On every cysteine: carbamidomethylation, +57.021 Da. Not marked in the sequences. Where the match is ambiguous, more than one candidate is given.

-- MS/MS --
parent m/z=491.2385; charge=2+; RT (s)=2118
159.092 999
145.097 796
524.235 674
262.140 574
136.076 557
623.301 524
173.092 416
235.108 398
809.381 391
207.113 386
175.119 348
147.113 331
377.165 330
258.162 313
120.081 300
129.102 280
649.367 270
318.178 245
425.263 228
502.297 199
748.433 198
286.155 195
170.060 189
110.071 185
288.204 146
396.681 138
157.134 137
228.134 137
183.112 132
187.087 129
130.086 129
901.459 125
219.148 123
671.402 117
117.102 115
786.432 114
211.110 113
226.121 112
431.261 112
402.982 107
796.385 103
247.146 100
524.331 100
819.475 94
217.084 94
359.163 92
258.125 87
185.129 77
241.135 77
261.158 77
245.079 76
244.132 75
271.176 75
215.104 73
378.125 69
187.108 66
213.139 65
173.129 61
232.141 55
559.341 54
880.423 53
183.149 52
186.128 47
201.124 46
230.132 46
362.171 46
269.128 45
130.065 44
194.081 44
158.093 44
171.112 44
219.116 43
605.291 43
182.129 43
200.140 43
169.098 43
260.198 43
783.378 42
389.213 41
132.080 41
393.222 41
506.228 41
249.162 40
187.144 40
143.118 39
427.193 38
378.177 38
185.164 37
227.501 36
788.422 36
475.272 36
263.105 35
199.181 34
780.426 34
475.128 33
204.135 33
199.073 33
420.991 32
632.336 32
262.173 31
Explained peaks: 120.081 = immonium F; 129.102 = y1-H2O; 130.086 = y1-NH3; 145.097 = a2; 147.113 = y1; 159.092 = immonium W; 173.092 = b2; 219.148 = internal-VF-CO; 244.132 = y2-H2O; 247.146 = internal-VF; 258.125 = internal-AW; 258.162 = internal-WV-CO; 262.140 = y2; 263.105 = internal-FD; 286.155 = internal-WV; 362.171 = internal-VFD; 377.165 = y3; 396.681 = y6-NH3²⁺; 506.228 = y4-H2O; 524.235 = y4; 605.291 = y5-H2O; 623.301 = y5; 809.381 = y6; 880.423 = y7
Call: TAWVFDDK
Estimated confidence: very strong, 99%
PTMs: none; Calculated mass: 980.4603 Da; Explained intensity: 48%; Backbone bonds with an ion: 7 of 7; Protein: Eukaryotic translation initiation factor 2 subunit 1 (EIF2S1, P68102); Protein positions: 134-141; Protein's organism: Bos taurus
Likely also present: YAVFALGNK [z=2] - 235.108 = b2; 261.158 = y2; 318.178 = y3; 431.261 = y4; 502.297 = y5; 649.367 = y6; 748.433 = y7; 819.475 = y8

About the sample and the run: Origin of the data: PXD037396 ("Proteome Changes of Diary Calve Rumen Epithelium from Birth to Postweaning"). Sampled organism(s): Bos taurus. Recorded for this sample: strain: Holstein; material: rumen epithelium. Protease used: trypsin. Spectra were acquired by HCD fragmentation; the instrument was Q Exactive HF.